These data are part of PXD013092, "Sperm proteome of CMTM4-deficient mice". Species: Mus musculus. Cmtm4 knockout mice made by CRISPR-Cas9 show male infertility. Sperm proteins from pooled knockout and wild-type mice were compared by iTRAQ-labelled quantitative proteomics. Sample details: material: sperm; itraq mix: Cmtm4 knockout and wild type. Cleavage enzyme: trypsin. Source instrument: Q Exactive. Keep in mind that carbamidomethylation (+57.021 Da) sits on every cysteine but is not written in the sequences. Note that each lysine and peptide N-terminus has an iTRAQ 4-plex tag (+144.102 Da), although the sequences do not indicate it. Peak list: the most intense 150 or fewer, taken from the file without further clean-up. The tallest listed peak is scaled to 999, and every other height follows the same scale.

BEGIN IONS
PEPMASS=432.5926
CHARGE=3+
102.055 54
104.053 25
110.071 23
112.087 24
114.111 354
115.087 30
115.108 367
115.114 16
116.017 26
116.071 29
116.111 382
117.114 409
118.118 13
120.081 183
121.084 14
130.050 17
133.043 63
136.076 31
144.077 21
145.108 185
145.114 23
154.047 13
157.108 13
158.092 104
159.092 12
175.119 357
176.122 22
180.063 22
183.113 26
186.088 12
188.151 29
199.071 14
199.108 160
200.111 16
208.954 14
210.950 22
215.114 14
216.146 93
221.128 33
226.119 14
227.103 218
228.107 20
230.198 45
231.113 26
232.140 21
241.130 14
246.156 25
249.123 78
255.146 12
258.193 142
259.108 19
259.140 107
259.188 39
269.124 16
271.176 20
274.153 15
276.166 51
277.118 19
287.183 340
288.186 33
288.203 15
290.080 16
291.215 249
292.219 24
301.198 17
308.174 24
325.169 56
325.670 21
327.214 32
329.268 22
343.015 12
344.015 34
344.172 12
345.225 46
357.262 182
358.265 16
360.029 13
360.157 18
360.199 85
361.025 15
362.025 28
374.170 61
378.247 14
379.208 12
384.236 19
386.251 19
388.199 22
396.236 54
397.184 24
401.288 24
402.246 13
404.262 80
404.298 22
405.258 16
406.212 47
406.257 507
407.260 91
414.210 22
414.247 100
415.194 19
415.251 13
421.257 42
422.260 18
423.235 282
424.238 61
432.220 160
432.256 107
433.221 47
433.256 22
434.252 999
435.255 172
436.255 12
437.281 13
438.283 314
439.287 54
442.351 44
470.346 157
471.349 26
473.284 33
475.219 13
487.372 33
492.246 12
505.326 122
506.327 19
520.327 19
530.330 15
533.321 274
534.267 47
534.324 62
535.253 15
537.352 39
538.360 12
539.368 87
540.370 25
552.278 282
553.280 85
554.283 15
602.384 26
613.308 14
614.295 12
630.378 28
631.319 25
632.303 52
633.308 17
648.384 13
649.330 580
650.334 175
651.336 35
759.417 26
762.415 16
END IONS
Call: LVLCEVFK, probability 99%
Elemental formula: C55[13C]6H102N12[15N]2O14S
Calculated monoisotopic mass: 1294.7563 Da
Precursor mass error: -0.2 ppm
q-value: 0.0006
Neutral mass: 1294.756 Da
Residues whose order the peaks leave open: none
Annotation: reporter ion (117.114); reporter ion (116.111); reporter ion (115.108); reporter ion (114.111); y2 (438.283); y1 (291.215); tag ion (145.108); immonium F (120.081); b2 (357.262); b3 (470.346); b1 (258.193); immonium C(cam) (133.043); y2 13C (439.287); immonium E (102.055); a1 (230.198); a3 (442.351); y2-NH3 (421.257); y3 (537.352); b4 (630.378); a4 (602.384); b3 13C (471.349); b5 (759.417); y1 13C (292.219); a2 (329.268); y3-NH3 (520.327); y2-NH3 13C (422.260); reporter ion (115.114); b2 13C (358.265); immonium F 13C (121.084); y4-H2O (648.384); reporter ion 13C (118.118); y3 13C (538.360)